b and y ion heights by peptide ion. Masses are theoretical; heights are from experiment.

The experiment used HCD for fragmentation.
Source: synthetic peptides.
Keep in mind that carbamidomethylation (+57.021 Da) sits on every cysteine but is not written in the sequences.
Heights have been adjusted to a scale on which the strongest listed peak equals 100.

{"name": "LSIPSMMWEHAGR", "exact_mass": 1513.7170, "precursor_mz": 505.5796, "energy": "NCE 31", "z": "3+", "msms": {"175.119": [3, "y1+"],"201.123": [15, "b2+"],"220.622": [2, "y4++"],"232.140": [4, "y2+"],"303.178": [6, "y3+"],"378.183": [4, "y6++"],"440.236": [16, "y4+"],"443.703": [7, "y7++"],"509.223": [12, "y8++"],"552.739": [24, "y9++"],"569.279": [18, "y5+"],"601.266": [100, "y10++"],"657.808": [4, "y11++"],"755.358": [29, "y6+"],"886.399": [20, "y7+"],"1017.439": [11, "y8+"],"1104.471": [14, "y9+"],"1201.524": [4, "y10+"]}}

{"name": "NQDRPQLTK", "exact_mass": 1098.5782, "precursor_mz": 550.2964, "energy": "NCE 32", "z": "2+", "msms": {"147.113": [88, "y1+"],"243.109": [33, "b2+"],"248.160": [100, "y2+"],"306.148": [2, "b5++"],"358.136": [16, "b3+"],"361.245": [24, "y3+"],"370.178": [33, "b6++"],"371.732": [15, "y6++"],"426.720": [28, "b7++"],"429.246": [4, "y7++"],"477.244": [26, "b8++"],"493.275": [32, "y8++"],"514.237": [30, "b4+"],"586.356": [25, "y5+"],"611.290": [3, "b5+"],"739.348": [60, "b6+"],"742.457": [34, "y6+"],"852.432": [98, "b7+"],"857.484": [55, "y7+"],"953.480": [74, "b8+"],"985.543": [7, "y8+"]}}

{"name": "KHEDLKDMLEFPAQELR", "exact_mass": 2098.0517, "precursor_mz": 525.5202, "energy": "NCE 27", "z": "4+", "msms": {"175.119": [7, "y1+"],"266.161": [4, "b2+"],"273.156": [2, "y4++"],"288.203": [13, "y2+"],"308.674": [5, "y5++"],"357.201": [100, "y6++"],"395.204": [3, "b3+"],"413.873": [5, "b10+++"],"417.246": [19, "y3+"],"430.735": [11, "y7++"],"433.722": [2, "b7++"],"462.896": [3, "b11+++"],"495.247": [2, "b12+++"],"499.242": [3, "b8++"],"510.231": [5, "b4+"],"545.304": [56, "y4+"],"555.784": [14, "b9++"],"616.341": [39, "y5+"],"620.306": [71, "b10++"],"623.315": [7, "b5+"],"657.660": [3, "y16+++"],"693.840": [89, "b11++"],"713.394": [58, "y6+"],"751.410": [1, "b6+"],"777.885": [8, "b13++"],"860.462": [2, "y7+"]}}

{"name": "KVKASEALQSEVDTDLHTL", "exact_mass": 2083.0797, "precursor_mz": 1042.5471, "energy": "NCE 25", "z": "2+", "msms": {"926.476": [3, "b17++"],"928.965": [1, "y17++"],"955.557": [1, "b9+"],"977.000": [4, "b18++"],"1042.505": [100, "y9+"]}}

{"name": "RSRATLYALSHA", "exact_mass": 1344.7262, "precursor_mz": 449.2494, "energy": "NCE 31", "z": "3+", "msms": {"200.624": [1, "b3++"],"227.114": [18, "y2+"],"314.146": [5, "y3+"],"343.209": [2, "b6++"],"424.741": [5, "b7++"],"427.230": [2, "y4+"],"460.259": [26, "b8++"],"498.267": [4, "y5+"],"516.801": [36, "b9++"],"551.804": [22, "y10++"],"560.317": [100, "b10++"],"595.320": [3, "y11++"],"628.847": [1, "b11++"],"661.330": [3, "y6+"],"919.511": [2, "b8+"]}}

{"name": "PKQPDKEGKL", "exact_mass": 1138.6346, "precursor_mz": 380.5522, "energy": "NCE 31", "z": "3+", "msms": {"132.102": [53, "y1+"],"177.610": [2, "b3++"],"226.155": [90, "b2+"],"260.197": [23, "y2+"],"283.650": [15, "b5++"],"287.682": [7, "y5++"],"317.218": [36, "y3+"],"347.698": [5, "b6++"],"354.214": [100, "b3+"],"393.721": [16, "y7++"],"440.730": [13, "b8++"],"446.261": [29, "y4+"],"504.777": [7, "b9++"],"521.798": [10, "y9++"],"566.293": [9, "b5+"],"574.356": [37, "y5+"],"689.383": [16, "y6+"],"786.436": [76, "y7+"],"880.452": [3, "b8+"],"914.494": [2, "y8+"]}}

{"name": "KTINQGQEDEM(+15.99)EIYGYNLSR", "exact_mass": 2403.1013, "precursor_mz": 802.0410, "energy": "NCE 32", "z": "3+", "msms": {"175.119": [6, "y1+"],"262.151": [5, "y2+"],"343.234": [4, "b3+"],"375.235": [3, "y3+"],"457.277": [2, "b4+"],"489.278": [10, "y4+"],"507.746": [2, "b9++"],"572.267": [3, "b10++"],"585.336": [6, "b5+"],"642.357": [2, "b6+"],"645.785": [6, "b11++"],"652.341": [11, "y5+"],"709.363": [58, "y6+"],"770.416": [8, "b7+"],"872.426": [100, "y7+"],"899.458": [7, "b8+"],"985.510": [14, "y8+"],"1014.485": [12, "b9+"],"1114.553": [10, "y9+"],"1143.528": [12, "b10+"],"1419.606": [2, "b12+"]}}

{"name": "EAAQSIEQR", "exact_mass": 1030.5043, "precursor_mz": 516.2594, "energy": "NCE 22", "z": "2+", "msms": {"175.119": [10, "y1+"],"201.087": [18, "b2+"],"272.124": [9, "b3+"],"303.178": [19, "y2+"],"380.701": [20, "y6++"],"400.183": [9, "b4+"],"416.220": [28, "y7++"],"432.220": [62, "y3+"],"451.738": [4, "y8++"],"487.215": [4, "b5+"],"545.304": [30, "y4+"],"600.299": [3, "b6+"],"632.336": [100, "y5+"],"729.341": [1, "b7+"],"760.395": [24, "y6+"],"831.432": [23, "y7+"],"857.400": [1, "b8+"]}}

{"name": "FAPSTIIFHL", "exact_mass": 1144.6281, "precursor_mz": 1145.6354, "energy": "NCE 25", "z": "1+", "msms": {"269.161": [39, "y2+"],"416.229": [37, "y3+"],"529.313": [58, "y4+"],"617.329": [16, "b6+"],"730.413": [32, "b7+"],"877.482": [53, "b8+"],"927.530": [90, "y8+"],"1014.541": [100, "b9+"]}}

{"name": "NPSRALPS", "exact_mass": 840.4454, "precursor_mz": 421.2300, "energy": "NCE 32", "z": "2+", "msms": {"203.103": [100, "y2+"],"212.103": [2, "b2+"],"228.122": [2, "b4++"],"263.640": [2, "b5++"],"364.208": [8, "y7++"],"455.236": [7, "b4+"],"526.273": [18, "b5+"],"543.325": [4, "y5+"],"630.357": [16, "y6+"],"639.357": [32, "b6+"],"727.410": [12, "y7+"]}}

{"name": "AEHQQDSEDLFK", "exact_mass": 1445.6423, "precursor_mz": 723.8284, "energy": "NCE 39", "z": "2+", "msms": {"147.113": [100, "y1+"],"201.087": [6, "b2+"],"294.181": [97, "y2+"],"338.146": [93, "b3+"],"398.665": [2, "b7++"],"407.265": [27, "y3+"],"466.204": [45, "b4+"],"520.699": [3, "b9++"],"522.292": [19, "y4+"],"577.241": [4, "b10++"],"594.263": [18, "b5+"],"623.789": [8, "y10++"],"651.335": [5, "y5+"],"709.290": [22, "b6+"],"738.367": [15, "y6+"],"796.322": [11, "b7+"],"853.394": [11, "y7+"],"925.365": [14, "b8+"],"981.452": [7, "y8+"],"1040.392": [47, "b9+"],"1109.511": [7, "y9+"],"1153.476": [3, "b10+"]}}